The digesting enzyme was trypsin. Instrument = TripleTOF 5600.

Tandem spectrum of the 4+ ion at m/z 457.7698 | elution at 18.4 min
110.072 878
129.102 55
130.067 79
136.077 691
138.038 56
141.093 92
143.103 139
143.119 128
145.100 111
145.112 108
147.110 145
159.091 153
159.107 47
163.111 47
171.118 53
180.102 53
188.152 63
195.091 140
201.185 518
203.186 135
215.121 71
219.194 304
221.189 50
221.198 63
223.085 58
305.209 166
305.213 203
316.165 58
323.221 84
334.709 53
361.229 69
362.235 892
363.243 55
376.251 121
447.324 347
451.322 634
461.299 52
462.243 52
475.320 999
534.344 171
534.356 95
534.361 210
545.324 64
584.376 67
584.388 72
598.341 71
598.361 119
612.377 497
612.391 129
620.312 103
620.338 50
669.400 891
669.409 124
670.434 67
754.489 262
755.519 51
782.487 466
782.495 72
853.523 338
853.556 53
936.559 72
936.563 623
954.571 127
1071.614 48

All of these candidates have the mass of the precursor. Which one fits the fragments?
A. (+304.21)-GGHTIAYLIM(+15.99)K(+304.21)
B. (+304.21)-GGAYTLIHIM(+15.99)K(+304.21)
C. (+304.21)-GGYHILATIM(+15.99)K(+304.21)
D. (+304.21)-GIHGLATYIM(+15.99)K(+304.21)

Answer: D
How many b and y ions does each candidate match? 3 for A, 3 for B, 3 for C and 9 for D.

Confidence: very strong
Peak labels:
110.07: immonium H
136.08: immonium Y
305.21: tag ion
362.24: b1
447.32: a2
451.32: y1
475.32: b2
534.36: y2-CH4SO
584.39: a3
598.36: y2
612.38: b3
669.40: b4
754.49: a5
782.49: b5
853.52: b6
936.56: b7-H2O
954.57: b7